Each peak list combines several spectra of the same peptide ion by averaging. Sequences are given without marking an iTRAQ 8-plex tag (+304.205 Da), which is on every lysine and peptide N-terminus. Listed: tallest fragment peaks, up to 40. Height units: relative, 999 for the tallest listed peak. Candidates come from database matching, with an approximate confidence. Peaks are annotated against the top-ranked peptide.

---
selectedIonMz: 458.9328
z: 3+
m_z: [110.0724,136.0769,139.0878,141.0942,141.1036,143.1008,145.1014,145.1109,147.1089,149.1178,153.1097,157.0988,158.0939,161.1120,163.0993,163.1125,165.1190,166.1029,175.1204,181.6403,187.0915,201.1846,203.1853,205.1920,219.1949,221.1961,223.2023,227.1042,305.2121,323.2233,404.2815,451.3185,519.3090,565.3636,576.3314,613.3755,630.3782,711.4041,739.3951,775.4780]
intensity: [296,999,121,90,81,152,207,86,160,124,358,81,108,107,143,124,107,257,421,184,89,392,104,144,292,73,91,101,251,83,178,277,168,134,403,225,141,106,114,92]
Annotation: 136.0769: immonium Y; 305.2121: tag ion; 404.2815: b1; 451.3185: y1; 519.3090: b2; 565.3636: y2; 576.3314: b3; 711.4041: a4; 739.3951: b4
Call: VN(+0.98)GYANK
How sure: 99%
Molecular formula: C47[13C]14H99N15[15N]2O18 | Theoretical neutral mass: 1373.7764 Da | Backbone bonds with an ion: 6 of 6 | From protein: Glutaredoxin 2 (grxB, P0AC59) | Location: 93-99 | Organism: Escherichia coli

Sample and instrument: Sample organism: Escherichia coli. Fragmentation mode: HCD.